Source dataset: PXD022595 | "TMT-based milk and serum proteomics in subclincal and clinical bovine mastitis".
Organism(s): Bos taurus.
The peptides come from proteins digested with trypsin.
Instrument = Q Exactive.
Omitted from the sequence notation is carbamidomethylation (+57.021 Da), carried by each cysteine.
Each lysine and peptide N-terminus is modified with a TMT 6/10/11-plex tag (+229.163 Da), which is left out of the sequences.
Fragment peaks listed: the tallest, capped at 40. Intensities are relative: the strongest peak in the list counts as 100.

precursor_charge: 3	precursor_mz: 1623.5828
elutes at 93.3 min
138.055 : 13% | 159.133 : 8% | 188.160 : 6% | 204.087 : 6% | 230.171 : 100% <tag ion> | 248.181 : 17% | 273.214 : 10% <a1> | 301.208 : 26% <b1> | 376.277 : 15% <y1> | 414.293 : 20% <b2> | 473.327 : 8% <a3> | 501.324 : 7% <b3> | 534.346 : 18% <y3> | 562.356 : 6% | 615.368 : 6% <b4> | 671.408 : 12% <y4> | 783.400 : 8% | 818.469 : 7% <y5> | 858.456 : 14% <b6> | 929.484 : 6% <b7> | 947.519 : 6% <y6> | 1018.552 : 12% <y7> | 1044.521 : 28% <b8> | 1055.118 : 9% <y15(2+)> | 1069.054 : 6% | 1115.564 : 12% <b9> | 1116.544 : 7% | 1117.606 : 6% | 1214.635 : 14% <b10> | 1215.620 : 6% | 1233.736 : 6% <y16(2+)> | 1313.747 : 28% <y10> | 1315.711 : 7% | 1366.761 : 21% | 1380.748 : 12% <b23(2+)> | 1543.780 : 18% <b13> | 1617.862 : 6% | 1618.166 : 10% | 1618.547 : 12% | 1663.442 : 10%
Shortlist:
- AISNNEADAVTLDGGLVYEAGLKPNNLKPVVAEFHGTK	0.99
Mods: only the fixed ones; Chemical formula: C207[13C]16H359N51[15N]4O65; Calculated monoisotopic mass: 4867.6895 Da; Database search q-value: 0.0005; Source protein: Serotransferrin (TF, Q29443); Location: 69-106; Order taken from the database: N5-E6, T11-D13, G14-L22, P24-K28, P29-V31, G36-T37